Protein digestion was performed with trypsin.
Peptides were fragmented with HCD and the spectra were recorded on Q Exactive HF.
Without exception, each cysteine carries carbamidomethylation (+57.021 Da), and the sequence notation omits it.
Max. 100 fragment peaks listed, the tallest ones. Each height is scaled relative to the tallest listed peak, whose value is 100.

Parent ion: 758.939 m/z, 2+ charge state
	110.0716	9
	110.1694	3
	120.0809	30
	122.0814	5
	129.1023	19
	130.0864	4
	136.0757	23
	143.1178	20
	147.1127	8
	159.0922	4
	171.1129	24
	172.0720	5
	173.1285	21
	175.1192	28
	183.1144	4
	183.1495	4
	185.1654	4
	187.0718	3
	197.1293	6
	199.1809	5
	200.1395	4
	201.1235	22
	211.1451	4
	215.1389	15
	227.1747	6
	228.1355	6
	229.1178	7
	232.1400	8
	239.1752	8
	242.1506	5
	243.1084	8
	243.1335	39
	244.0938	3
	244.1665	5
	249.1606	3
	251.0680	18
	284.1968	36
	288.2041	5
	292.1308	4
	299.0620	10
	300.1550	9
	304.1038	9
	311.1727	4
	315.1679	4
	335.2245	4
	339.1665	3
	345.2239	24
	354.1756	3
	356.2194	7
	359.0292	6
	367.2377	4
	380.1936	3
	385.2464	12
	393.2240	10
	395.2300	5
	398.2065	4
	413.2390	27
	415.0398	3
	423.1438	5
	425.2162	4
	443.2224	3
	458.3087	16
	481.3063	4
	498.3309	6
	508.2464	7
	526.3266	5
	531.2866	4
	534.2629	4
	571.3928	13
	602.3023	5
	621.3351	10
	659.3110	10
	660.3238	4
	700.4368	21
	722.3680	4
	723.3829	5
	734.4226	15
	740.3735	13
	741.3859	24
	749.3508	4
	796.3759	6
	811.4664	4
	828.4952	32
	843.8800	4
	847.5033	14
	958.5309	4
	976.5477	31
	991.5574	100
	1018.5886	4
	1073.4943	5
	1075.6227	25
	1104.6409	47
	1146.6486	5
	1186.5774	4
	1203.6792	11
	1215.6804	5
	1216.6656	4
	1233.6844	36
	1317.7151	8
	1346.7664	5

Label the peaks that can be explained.
136.0757 = imm Y, 143.1178 = a2, 171.1129 = b2, 175.1192 = y1, 199.1809 = internal-LL-CO, 215.1389 = internal-LE-CO, 227.1747 = internal-LL, 243.1335 = internal-LE, 284.1968 = b3, 288.2041 = y2, 292.1308 = internal-YQ, 345.2239 = y3, 356.2194 = internal-LLE, 385.2464 = a4, 395.2300 = b4-H2O, 413.2390 = b4, 458.3087 = y4, 498.3309 = a5, 526.3266 = b5, 571.3928 = y5, 700.4368 = y6, 811.4664 = y7-NH3, 828.4952 = y7, 991.5574 = y8, 1104.6409 = y9, 1215.6804 = y10-H2O, 1216.6656 = y10-NH3, 1233.6844 = y10, 1346.7664 = y11

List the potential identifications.
GLLEIYQELLGLR 0.99

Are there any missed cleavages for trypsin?
Missed sites: 0.

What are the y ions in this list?
y1, y2, y3, y4, y5, y6, y7, y8, y9, y10 and y11.

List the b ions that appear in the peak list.
b2, b3, b4 and b5.